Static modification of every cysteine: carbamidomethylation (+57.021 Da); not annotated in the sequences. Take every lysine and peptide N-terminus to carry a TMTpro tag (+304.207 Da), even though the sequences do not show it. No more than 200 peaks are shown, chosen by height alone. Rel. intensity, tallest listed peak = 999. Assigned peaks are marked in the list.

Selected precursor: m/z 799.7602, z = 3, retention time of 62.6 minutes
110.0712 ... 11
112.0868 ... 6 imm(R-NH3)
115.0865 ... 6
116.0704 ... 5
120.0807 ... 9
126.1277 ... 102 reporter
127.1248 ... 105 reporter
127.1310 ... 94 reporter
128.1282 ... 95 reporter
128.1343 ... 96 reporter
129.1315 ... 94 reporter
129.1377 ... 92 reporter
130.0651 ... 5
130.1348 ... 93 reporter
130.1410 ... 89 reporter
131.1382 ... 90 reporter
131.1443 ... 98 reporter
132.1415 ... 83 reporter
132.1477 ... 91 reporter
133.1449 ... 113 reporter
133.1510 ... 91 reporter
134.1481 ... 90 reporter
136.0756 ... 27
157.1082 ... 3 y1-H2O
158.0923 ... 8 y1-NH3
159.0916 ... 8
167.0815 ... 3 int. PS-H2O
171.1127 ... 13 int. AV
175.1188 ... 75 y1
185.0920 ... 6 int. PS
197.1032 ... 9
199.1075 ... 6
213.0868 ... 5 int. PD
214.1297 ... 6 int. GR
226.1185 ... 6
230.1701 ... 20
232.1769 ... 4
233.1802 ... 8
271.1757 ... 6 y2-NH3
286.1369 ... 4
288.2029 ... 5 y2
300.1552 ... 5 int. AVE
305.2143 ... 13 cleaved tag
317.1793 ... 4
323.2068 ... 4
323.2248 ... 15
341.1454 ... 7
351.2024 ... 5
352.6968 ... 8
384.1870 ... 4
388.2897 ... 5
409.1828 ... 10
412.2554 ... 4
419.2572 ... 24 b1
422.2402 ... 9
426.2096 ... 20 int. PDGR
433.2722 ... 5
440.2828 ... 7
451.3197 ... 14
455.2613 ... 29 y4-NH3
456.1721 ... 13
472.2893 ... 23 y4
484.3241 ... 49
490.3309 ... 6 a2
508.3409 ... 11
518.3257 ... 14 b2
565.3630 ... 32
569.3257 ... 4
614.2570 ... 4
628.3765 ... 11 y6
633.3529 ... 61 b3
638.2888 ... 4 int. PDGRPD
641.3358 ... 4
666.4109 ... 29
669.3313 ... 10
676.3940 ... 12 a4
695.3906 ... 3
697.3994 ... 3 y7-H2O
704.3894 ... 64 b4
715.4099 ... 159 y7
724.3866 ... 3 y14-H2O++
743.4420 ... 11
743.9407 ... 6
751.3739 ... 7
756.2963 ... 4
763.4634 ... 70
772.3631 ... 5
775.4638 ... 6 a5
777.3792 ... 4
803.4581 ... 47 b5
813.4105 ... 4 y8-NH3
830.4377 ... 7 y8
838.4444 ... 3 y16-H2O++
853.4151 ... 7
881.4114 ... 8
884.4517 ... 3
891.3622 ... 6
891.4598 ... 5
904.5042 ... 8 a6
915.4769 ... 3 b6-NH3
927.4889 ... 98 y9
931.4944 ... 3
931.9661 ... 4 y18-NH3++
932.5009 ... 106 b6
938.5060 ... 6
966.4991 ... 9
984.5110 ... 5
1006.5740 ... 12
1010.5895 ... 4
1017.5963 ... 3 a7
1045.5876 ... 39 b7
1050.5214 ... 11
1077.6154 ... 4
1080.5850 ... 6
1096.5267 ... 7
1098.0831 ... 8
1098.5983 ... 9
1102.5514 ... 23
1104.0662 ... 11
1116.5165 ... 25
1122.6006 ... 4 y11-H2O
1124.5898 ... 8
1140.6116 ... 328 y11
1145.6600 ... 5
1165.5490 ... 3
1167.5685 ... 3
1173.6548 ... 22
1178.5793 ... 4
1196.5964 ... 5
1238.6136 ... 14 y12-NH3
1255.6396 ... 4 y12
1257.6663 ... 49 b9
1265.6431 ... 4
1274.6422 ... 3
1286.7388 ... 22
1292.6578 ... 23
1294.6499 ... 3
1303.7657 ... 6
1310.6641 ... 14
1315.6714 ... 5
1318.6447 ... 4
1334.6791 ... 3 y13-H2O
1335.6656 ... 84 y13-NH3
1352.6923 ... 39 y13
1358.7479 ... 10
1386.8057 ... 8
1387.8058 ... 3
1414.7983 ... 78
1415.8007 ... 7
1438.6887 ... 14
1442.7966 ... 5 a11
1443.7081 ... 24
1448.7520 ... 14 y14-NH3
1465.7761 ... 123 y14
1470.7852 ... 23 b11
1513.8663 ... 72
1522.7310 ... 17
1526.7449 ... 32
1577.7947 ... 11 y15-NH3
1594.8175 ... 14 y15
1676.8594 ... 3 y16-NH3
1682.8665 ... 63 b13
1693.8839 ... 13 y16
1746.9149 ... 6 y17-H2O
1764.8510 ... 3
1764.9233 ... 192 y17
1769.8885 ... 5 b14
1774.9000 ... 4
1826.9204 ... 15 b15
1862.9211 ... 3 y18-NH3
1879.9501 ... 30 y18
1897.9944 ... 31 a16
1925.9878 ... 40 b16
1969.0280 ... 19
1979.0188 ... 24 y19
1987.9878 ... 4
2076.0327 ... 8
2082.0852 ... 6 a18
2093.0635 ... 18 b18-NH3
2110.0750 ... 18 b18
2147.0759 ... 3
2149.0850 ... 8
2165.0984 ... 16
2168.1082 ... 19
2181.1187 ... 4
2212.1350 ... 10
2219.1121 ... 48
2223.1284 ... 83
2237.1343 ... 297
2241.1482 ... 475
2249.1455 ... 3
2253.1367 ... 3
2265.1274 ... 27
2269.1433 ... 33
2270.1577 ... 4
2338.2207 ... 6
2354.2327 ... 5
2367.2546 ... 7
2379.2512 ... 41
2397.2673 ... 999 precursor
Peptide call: NVDAVEIPDGRPDSGVPSLR 99%
Mods: only the fixed ones; Elemental formula: C96[13C]7H170N28[15N]2O35; Calculated mass: 2396.2620 Da; Intensity explained: 68%; Observed mass: 2396.259 Da; Residues whose order the peaks leave open: G10-R11, P17-S18

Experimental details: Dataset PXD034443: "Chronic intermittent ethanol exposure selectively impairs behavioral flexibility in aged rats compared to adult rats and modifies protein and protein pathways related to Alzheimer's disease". The sample derives from Rattus norvegicus. Recorded for this sample: material: hippocampus; time: young adult (8 weeks old at start); tmt mix: ethanol gavage and water gavage rats; fraction: 14. Cleavage enzyme: trypsin. The instrument in this experiment was Q Exactive HF.